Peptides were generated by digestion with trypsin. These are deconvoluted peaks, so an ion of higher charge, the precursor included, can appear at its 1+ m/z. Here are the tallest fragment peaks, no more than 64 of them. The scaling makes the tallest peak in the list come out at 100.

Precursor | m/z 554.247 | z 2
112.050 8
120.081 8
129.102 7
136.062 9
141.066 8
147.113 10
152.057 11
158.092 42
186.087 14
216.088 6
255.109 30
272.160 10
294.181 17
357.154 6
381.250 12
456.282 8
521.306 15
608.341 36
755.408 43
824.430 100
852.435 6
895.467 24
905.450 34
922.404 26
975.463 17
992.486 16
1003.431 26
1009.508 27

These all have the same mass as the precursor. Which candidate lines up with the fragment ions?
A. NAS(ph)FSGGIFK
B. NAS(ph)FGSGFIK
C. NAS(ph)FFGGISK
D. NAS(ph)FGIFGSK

Answer: A

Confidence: 99%
Assignments: {"824.430": "y8-H3PO4", "755.408": "y7", "158.092": "a2", "608.341": "y6", "255.109": "b3-H3PO4", "922.404": "y8", "895.467": "y9-H3PO4", "294.181": "y2", "521.306": "y5", "186.087": "b2", "147.113": "y1", "120.081": "immonium F", "129.102": "y1-H2O"}